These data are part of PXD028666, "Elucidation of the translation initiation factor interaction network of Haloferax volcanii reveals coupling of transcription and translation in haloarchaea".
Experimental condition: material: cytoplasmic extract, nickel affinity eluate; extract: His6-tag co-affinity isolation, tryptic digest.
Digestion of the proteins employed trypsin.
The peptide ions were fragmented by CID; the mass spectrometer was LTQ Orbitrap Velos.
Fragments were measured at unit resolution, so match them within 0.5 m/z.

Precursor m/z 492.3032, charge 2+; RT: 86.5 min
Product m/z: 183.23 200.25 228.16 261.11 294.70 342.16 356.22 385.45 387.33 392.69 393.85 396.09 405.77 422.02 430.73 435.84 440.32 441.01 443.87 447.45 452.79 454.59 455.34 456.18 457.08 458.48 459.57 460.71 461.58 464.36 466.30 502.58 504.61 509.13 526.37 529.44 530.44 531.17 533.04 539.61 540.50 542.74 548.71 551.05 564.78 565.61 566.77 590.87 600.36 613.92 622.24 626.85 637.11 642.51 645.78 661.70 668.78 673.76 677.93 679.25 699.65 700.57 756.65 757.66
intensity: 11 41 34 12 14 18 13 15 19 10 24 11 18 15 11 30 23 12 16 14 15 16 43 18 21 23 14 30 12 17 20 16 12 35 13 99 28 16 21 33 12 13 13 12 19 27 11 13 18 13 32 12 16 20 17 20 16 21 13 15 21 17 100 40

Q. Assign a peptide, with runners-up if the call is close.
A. NLGGIAAVLR
Est. probability: 99%

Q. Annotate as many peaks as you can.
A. 756.65 y8 | 529.44 y5 | 455.34 b5 | 200.25 a2 | 757.66 y8 13C | 228.16 b2 | 530.44 y5 13C | 458.48 y4 | 699.65 y7 | 642.51 y6 | 387.33 y3 | 342.16 b4 | 456.18 b5 13C | 526.37 b6

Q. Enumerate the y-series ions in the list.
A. y3, y4, y5, y6, y7 and y8.

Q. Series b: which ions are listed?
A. b2, b4, b5 and b6.

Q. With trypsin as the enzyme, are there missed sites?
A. There are none.

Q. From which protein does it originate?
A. Protein pelota homolog (pelA, A0A8T5D5C0), residues 343 to 352.